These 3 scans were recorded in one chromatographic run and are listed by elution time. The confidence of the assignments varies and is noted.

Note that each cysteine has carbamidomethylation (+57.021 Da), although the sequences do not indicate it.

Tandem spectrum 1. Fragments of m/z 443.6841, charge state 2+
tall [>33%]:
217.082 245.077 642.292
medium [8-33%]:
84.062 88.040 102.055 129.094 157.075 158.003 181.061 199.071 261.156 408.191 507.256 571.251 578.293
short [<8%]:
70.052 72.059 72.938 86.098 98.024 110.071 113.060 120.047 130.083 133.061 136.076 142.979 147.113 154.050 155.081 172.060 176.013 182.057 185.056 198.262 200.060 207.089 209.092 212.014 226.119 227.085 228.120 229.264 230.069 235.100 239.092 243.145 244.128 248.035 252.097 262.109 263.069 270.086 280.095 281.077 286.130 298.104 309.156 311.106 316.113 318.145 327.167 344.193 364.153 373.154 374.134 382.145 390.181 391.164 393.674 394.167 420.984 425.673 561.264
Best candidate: DEAYM[Oxidation]NK
Match confidence: very strong
PTMs: oxidation on M5
Source protein: Keratin, type II cytoskeletal 8 (Krt8, P11679)
Explained peaks:
y(1)+ 147.113
y(2)+ 261.156
y(3)+ 408.191
y(4)+ 571.251
y(4)++ 286.130
y(5)+ 642.292
b(2)+ 245.077
b(3)+ 316.113
y(2)-H2O+ 243.145
y(2)-NH3+ 244.128
y(3)-CH4SO+ 344.193
y(3)-H2O+ 390.181
y(3)-NH3+ 391.164
y(4)-CH4SO+ 507.256
y(5)-CH4SO+ 578.293
b(3)-H2O+ 298.104
a(1)+ 88.040
a(2)+ 217.082
internal YM[Oxidation] 311.106
internal EAY 364.153
internal AYM[Oxidation] 382.145
immonium E 102.055
immonium Y 136.076

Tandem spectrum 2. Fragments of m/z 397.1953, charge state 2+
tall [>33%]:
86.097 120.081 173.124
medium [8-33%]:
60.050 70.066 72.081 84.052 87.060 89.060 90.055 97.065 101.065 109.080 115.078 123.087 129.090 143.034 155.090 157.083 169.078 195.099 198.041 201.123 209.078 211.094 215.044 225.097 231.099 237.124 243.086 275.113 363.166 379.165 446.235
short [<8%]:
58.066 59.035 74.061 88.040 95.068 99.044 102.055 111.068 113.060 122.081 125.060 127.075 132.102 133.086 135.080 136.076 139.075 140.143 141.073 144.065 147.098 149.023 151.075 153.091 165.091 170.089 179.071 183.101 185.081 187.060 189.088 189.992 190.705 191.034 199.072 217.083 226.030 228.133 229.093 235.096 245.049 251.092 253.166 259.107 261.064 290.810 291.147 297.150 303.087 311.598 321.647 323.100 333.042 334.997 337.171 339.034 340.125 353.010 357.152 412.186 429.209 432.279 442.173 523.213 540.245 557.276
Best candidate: none found

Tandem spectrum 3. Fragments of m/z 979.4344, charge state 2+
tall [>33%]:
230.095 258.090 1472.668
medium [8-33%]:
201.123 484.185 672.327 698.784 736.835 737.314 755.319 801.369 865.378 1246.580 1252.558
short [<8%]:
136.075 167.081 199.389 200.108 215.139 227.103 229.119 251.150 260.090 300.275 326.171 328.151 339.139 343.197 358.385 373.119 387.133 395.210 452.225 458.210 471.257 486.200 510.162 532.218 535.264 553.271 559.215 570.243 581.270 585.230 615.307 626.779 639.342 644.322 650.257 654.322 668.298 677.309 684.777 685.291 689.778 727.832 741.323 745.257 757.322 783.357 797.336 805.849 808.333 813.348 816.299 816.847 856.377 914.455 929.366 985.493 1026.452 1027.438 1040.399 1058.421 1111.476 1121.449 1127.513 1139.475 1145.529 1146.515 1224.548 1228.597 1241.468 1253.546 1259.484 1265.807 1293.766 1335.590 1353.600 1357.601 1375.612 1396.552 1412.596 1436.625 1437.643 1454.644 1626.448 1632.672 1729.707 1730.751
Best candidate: DLPCPETCALEGGSHITT
Match confidence: very strong
PTMs: only the fixed ones
Source protein: Mucin-2 (Muc2, Q80Z19)
Explained peaks:
y(4)+ 471.257
y(6)+ 615.307
y(7)+ 672.327
y(8)+ 801.369
y(9)+ 914.455
y(10)+ 985.493
y(11)+ 1145.529
y(12)+ 1246.580
y(13)+ 1375.612
y(14)+ 1472.668
y(14)++ 736.835
y(15)+ 1632.672
y(15)++ 816.847
y(16)++ 865.378
b(2)+ 229.119
b(3)+ 326.171
b(4)+ 486.200
b(7)+ 813.348
y(7)-H2O+ 654.322
y(8)-H2O+ 783.357
y(11)-H2O+ 1127.513
y(13)-H2O+ 1357.601
y(14)-H2O+ 1454.644
y(14)-H2O++ 727.832
y(16)-H2O++ 856.377
b(10)-H2O+ 1139.475
a(2)+ 201.123
internal IT 215.139
internal PE 227.103
internal PC-CO 230.095
internal HI 251.150
internal PC 258.090
internal PET 328.151
internal GGSH 339.139
internal CPE 387.133
internal PCPE 484.185
internal PETCA 559.215
internal PCPET 585.230
internal PCPETC 745.257

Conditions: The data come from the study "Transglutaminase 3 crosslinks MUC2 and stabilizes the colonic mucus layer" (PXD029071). The sample was obtained from Mus musculus. Colonic mucus scraped, reduced, separated by composite agarose-PAGE, Alcian Blue stained; MUC2 bands excised, reduced/alkylated, in-gel digested with trypsin then AspN, C18 stage-tip desalted; LC-MS/MS on Q Exactive HF. Digest: trypsin. The measurements were made on Q Exactive HF.